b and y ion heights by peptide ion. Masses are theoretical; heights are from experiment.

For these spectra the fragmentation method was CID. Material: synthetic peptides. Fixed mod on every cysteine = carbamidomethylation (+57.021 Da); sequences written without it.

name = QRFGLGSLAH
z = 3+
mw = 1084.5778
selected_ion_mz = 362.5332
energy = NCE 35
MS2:
114.061;1 y2 2+
143.087;3 b2 2+
156.077;37 y1
170.603;5 y3 2+
214.119;12 y4 2+
216.621;1 b3 2+
227.114;13 y2
242.629;29 y5 2+
245.132;5 b4 2+
285.167;8 b2
299.171;10 y6 2+
301.674;55 b5 2+
330.185;23 b6 2+
340.198;37 y3
373.701;3 b7 2+
401.216;13 y8 2+
427.230;28 y4
432.235;2 b3
479.267;9 y9 2+
484.251;100 y5
489.257;27 b4
597.336;2 y6
602.341;24 b5
654.357;1 y7
659.362;4 b6
746.394;1 b7
801.425;1 y8
859.478;1 b8
$$$$

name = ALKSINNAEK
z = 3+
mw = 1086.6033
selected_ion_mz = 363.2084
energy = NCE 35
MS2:
138.581;1 y2 2+
147.113;2 y1
157.115;5 b3 2+
174.100;1 y3 2+
185.128;7 b2
231.121;1 y4 2+
257.173;1 b5 2+
276.155;1 y2
288.143;1 y5 2+
313.223;1 b3
314.195;2 b6 2+
344.685;100 y6 2+
347.193;3 y3
371.216;1 b7 2+
388.201;2 y7 2+
400.255;1 b4
406.735;1 b8 2+
452.248;32 y8 2+
461.235;4 y4
471.256;2 b9 2+
508.790;7 y9 2+
513.340;3 b5
575.278;1 y5
627.382;1 b6
741.425;1 b7
775.394;1 y7
812.462;1 b8
$$$$

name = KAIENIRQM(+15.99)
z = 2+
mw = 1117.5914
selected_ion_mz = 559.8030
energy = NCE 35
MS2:
166.053;7 y1
200.139;10 b2
282.152;1 y4 2+
294.112;8 y2
313.223;23 b3
339.174;3 y5 2+
403.695;4 y6 2+
413.251;10 b7 2+
442.266;23 b4
450.213;51 y3
460.237;10 y7 2+
477.280;54 b8 2+
563.297;2 y4
669.393;19 b6
677.340;81 y5
806.383;87 y6
825.494;22 b7
919.467;83 y7
953.553;12 b8
990.504;100 y8
$$$$

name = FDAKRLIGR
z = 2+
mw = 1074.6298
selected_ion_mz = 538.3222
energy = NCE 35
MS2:
175.119;5 y1
232.140;1 y2
263.103;3 b2
307.708;1 y5 2+
309.672;1 b5 2+
334.140;1 b3
345.224;2 y3
366.214;1 b6 2+
371.756;2 y6 2+
407.275;100 y7 2+
422.756;2 b7 2+
451.266;1 b8 2+
458.309;5 y4
462.235;1 b4
464.788;2 y8 2+
614.410;1 y5
618.336;1 b5
731.420;1 b6
742.505;1 y6
813.542;2 y7
844.504;1 b7
901.525;4 b8
928.569;1 y8
$$$$

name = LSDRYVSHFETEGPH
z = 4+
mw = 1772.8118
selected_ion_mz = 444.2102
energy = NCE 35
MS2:
156.077;1 y1
201.123;1 b2
236.629;1 b4 2+
253.130;1 y2
270.624;1 y5 2+
310.151;1 y3
316.150;1 b3
318.161;1 b5 2+
318.475;1 y8 3+
367.695;1 b6 2+
369.186;1 b9 3+
380.509;1 y10 3+
408.680;2 y7 2+
411.211;1 b7 2+
412.200;3 b10 3+
439.194;1 y4
472.251;1 b4
477.209;1 y8 2+
479.741;2 b8 2+
486.897;2 y12 3+
488.897;1 b12 3+
507.904;1 b13 3+
520.725;1 y9 2+
525.239;27 y13 3+
540.241;3 y5
540.255;3 b14 3+
553.275;1 b9 2+
554.250;100 y14 3+
570.259;1 y10 2+
617.796;1 b10 2+
635.315;1 b5
651.791;1 y11 2+
668.320;1 b11 2+
669.284;1 y6
734.383;1 b6
761.352;1 b13 2+
809.878;1 b14 2+
816.352;1 y7
821.415;1 b7
1040.443;1 y9
$$$$

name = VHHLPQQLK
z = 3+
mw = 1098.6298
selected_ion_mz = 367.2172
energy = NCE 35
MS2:
119.071;1 b2 2+
147.113;7 y1
187.600;2 b3 2+
194.631;1 y3 2+
237.135;11 b2
244.142;6 b4 2+
260.197;3 y2
292.669;5 b5 2+
307.187;100 y5 2+
356.698;24 b6 2+
374.194;38 b3
388.255;7 y3
420.727;23 b7 2+
432.259;21 y7 2+
477.269;13 b8 2+
487.278;23 b4
500.788;82 y8 2+
516.314;7 y4
584.330;1 b5
613.367;35 y5
712.389;1 b6
726.451;3 y6
840.448;1 b7
863.510;1 y7
$$$$

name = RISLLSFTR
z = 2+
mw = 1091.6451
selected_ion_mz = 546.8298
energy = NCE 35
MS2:
175.119;35 y1
235.658;1 b4 2+
270.192;5 b2
276.167;4 y2
292.200;1 b5 2+
312.179;1 y5 2+
335.716;4 b6 2+
357.224;9 b3
409.250;1 b7 2+
423.235;8 y3
459.774;11 b8 2+
470.309;15 b4
510.267;17 y4
583.393;46 b5
623.351;17 y5
670.425;45 b6
736.435;21 y6
817.493;69 b7
823.467;70 y7
918.541;83 b8
936.551;100 y8
$$$$

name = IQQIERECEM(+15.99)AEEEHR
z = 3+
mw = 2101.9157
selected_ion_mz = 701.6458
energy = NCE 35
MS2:
221.114;1 y3 2+
242.150;8 b2
285.635;1 y4 2+
312.178;5 y2
350.156;1 y5 2+
370.208;4 b3
384.722;1 b6 2+
385.675;1 y6 2+
441.220;4 y3
449.243;1 b7 2+
459.193;2 y7 2+
483.293;2 b4
523.714;1 y8 2+
529.258;1 b8 2+
570.263;7 y4
593.780;3 b9 2+
603.729;3 y9 2+
612.335;1 b5
667.297;6 b10 2+
746.301;6 y11 2+
767.337;3 b12 2+
768.436;2 b6
770.343;8 y6
810.823;18 y12 2+
831.859;2 b13 2+
867.365;16 y13 2+
896.380;1 b14 2+
897.479;3 b7
917.378;3 y7
931.394;100 y14 2+
964.909;5 b15 2+
995.423;4 y15 2+
1046.421;2 y8
1057.510;3 b8
1186.552;2 b9
1206.451;1 y9
1333.588;1 b10
1335.494;1 y10
1404.625;1 b11
1533.667;1 b12
1662.710;1 b13
1791.752;1 b14
$$$$

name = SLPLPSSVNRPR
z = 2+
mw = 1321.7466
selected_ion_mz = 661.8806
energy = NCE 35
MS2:
201.123;1 b2
272.172;5 y2
298.176;4 b3
364.712;1 y6 2+
408.228;1 y7 2+
411.260;1 b4
428.273;1 y3
456.754;31 y8 2+
508.313;1 b5
513.296;1 y9 2+
526.298;1 b10 2+
542.316;2 y4
561.823;100 y10 2+
574.825;1 b11 2+
595.345;2 b6
618.365;5 y11 2+
641.384;4 y5
682.377;1 b7
728.416;2 y6
781.445;1 b8
815.448;3 y7
895.488;29 b9
912.501;25 y8
1025.585;2 y9
1051.589;6 b10
1122.638;5 y10
1148.642;1 b11
1235.722;1 y11
$$$$

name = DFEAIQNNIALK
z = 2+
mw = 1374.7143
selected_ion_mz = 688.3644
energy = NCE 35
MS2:
260.197;9 y2
263.103;9 b2
331.234;26 y3
336.706;1 y6 2+
392.145;15 b3
400.735;1 y7 2+
444.318;10 y4
457.277;1 y8 2+
463.182;46 b4
492.795;1 y9 2+
557.317;30 y10 2+
558.361;21 y5
576.266;61 b5
630.851;2 y11 2+
672.404;43 y6
704.325;7 b6
800.462;100 y7
818.368;15 b7
913.547;35 y8
932.411;8 b8
984.584;34 y9
1045.495;29 b9
1113.626;4 y10
1116.532;16 b10
1229.616;34 b11
$$$$

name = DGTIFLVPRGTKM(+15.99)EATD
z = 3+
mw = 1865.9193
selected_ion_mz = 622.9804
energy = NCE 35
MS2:
235.092;1 y2
274.103;4 b3
306.130;1 y3
387.187;4 b4
406.179;1 y7 2+
435.172;1 y4
500.285;1 b9 2+
512.740;1 y9 2+
528.795;1 b10 2+
534.256;2 b5
561.266;12 y10 2+
582.208;1 y5
610.801;14 y11 2+
643.367;1 b12 2+
647.340;2 b6
667.343;16 y12 2+
710.303;1 y6
716.884;1 b13 2+
740.877;100 y13 2+
746.408;2 b7
781.406;1 b14 2+
797.419;26 y14 2+
811.350;1 y7
816.924;2 b15 2+
843.461;1 b8
847.943;2 y15 2+
867.448;2 b16 2+
868.372;1 y8
876.453;1 y16 2+
999.562;1 b9
1056.584;1 b10
1121.526;1 y10
1157.631;1 b11
$$$$

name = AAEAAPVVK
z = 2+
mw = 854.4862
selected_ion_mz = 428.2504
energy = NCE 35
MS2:
143.081;32 b2
147.113;6 y1
221.655;4 y4 2+
246.181;6 y2
272.124;27 b3
292.692;1 y6 2+
343.161;22 b4
345.250;4 y3
357.213;76 y7 2+
392.732;24 y8 2+
414.198;15 b5
442.302;52 y4
511.251;1 b6
513.340;61 y5
584.377;100 y6
610.320;2 b7
709.388;10 b8
713.419;94 y7
784.456;2 y8
$$$$